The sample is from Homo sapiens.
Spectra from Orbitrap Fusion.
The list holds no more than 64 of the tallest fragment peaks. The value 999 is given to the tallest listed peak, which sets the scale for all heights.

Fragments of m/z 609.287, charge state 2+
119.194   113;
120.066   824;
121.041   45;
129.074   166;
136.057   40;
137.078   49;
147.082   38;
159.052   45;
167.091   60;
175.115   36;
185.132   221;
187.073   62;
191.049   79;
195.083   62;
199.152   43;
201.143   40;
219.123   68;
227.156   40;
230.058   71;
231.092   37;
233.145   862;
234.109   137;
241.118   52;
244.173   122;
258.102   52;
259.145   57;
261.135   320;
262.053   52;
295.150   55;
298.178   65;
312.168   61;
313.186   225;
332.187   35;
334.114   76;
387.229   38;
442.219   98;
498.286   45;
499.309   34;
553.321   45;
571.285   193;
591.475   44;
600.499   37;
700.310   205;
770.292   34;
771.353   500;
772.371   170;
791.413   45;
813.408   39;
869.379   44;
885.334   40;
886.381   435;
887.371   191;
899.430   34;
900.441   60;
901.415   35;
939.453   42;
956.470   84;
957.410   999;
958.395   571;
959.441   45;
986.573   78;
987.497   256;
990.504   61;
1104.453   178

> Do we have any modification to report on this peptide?
Yes, modified as follows: a heavy SILAC label on R10.

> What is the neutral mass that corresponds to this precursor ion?
The value is 1216.559 Da, the product of (m/z − 1.00728) and 2.

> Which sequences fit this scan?
LFADAEEEQR(+10), high

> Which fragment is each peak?
185.132 [y1]; 313.186 [y2]; 442.219 [y3]; 571.285 [y4]; 700.310 [y5]; 771.353 [y6]; 886.381 [y7]; 957.410 [y8]; 1104.453 [y9]; 332.187 [b3]; 869.379 [y7-17]; 887.371 [b8-18]